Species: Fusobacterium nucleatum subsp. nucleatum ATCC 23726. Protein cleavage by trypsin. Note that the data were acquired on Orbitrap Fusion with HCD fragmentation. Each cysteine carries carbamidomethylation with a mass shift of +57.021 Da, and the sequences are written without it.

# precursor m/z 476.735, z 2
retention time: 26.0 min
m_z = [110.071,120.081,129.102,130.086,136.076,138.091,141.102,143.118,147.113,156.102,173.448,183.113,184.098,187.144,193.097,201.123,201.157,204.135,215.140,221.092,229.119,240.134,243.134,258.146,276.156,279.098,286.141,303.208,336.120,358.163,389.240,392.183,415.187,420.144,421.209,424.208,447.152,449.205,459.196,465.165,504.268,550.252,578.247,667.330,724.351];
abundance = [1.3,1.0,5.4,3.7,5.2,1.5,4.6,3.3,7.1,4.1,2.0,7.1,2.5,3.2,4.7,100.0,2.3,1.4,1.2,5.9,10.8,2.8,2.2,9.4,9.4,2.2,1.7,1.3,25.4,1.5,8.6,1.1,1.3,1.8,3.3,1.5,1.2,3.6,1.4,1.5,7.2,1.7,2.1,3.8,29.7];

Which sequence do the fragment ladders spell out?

The 2+ precursor at m/z 476.735 corresponds to a neutral mass of 951.455 Da.

y series (read from the C-terminus; start 19.018, water plus a proton):
y1 147.113: +128.095 = K
y2 276.156: +129.043 = E
y3 389.240: +113.084 = L/I
y4 504.268: +115.028 = D
y5 667.330: +163.062 = Y
y6 724.351: +57.021 = G
Between the last y ion and the whole peptide (MH+): 228.11 = a gap that may be D + L/I, or E + V, or M + P (this step gives no order)

b series, read from the N-terminus, starting from a proton (1.007):
b2 229.119: +228.112 = a gap that may be D + L/I, or E + V, or M + P (this step gives no order)
b3 286.141: +57.022 = G
b4 449.205: +163.064 = Y

Sequence with mass gaps: [gap 228.112]GYDLEK. I and L are not distinguished.

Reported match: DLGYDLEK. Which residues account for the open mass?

228.112 Da is DL, whose residues add up to 228.111.
Peptide mass: 951.455 Da (calculated).

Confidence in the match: confident
Fragment annotation: 147.113 is y_1 | 276.156 is y_2 | 389.240 is y_3 | 504.268 is y_4 | 667.330 is y_5 | 724.351 is y_6 | 229.119 is b_2 | 286.141 is b_3 | 449.205 is b_4 | 129.102 is y_1-H2O | 130.086 is y_1-NH3 | 201.123 is a_2 | 258.146 is a_3 | 421.209 is a_4 | 193.097 is int(GY-CO) | 215.140 is int(LE-CO) | 221.092 is int(GY) | 243.134 is int(LE) | 279.098 is int(YD) | 336.120 is int(GYD) | 358.163 is int(DLE) | 392.183 is int(YDL) | 136.076 is Imm-Y